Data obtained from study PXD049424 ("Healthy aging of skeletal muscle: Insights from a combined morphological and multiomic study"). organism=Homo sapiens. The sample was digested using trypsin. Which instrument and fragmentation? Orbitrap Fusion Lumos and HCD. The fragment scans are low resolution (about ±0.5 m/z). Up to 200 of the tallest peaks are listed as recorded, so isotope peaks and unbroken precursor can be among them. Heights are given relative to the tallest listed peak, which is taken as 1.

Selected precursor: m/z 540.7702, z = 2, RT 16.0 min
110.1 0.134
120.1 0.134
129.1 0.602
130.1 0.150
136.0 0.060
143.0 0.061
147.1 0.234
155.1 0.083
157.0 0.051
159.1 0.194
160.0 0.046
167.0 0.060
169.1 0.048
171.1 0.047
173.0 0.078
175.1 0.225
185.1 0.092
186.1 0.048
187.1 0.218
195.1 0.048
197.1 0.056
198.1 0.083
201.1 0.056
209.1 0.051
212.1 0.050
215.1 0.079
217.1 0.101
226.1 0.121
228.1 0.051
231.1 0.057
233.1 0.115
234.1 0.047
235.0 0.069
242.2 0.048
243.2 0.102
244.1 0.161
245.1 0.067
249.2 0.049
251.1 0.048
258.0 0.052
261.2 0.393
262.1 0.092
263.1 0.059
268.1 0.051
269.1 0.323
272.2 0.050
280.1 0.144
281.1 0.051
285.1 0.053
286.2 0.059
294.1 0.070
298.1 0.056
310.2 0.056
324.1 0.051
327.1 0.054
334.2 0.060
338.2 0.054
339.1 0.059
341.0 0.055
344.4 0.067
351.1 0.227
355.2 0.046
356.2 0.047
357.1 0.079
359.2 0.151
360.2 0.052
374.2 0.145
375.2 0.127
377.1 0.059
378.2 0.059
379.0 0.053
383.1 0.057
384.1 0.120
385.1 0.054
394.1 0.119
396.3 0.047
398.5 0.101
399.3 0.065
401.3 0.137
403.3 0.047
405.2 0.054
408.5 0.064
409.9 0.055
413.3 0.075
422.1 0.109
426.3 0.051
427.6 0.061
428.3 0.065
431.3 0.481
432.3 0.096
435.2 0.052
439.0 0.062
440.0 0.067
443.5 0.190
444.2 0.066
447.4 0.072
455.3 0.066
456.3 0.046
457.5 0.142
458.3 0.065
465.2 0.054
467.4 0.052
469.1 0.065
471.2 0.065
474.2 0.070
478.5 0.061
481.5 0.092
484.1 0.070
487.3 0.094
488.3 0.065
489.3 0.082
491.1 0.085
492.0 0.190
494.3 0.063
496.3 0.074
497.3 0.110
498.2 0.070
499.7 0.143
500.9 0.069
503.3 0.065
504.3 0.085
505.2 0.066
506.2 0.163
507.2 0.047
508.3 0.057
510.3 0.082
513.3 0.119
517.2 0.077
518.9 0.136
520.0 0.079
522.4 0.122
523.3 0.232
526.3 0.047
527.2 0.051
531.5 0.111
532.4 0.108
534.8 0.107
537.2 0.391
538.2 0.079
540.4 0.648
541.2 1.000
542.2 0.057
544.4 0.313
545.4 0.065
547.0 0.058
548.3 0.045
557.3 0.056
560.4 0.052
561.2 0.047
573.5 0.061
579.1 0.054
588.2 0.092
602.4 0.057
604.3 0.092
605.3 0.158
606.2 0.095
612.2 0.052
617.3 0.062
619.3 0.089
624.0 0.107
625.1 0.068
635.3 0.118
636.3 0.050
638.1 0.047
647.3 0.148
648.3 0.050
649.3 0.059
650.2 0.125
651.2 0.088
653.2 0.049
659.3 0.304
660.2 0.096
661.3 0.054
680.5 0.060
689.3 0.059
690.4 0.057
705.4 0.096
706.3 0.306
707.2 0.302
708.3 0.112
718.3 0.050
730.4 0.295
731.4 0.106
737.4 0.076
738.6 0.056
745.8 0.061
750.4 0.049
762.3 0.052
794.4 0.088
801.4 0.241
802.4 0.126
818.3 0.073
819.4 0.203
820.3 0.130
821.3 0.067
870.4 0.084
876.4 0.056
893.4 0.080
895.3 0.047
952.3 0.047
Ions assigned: 147.1 is y_1 +K, 261.2 is y_2 +N, 374.2 is y_3 +L, 431.3 is y_4 +G, 544.4 is y_5 +L, 659.3 is y_6 +D, 730.4 is y_7 +A, 801.4 is y_8 +A, 952.3 is y_9 +C(+47.98), 280.1 is b_2 +KC(+47.98), 351.1 is b_3 +A, 422.1 is b_4 +A, 537.2 is b_5 +D, 269.1 is b_5++, 650.2 is b_6 +L, 129.1 is y_1-H2O, 356.2 is y_3-H2O, 526.3 is y_5-H2O, 689.3 is b_7-H2O, 394.1 is a_4, 432.3 is y_4 isotope, 538.2 is b_5 isotope, 545.4 is y_5 isotope, 660.2 is y_6 isotope, 731.4 is y_7 isotope
Assignment: KC(+47.98)AADLGLNK
ID confidence: 90%
Molecular formula: C43H77N13O17S
Monoisotopic mass: 1079.5281 Da
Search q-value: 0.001
Protein: Adenosine 5'-monophosphoramidase HINT1 (HINT1, P49773)
Position in protein: 83-92
Order not fixed by the main ion series: none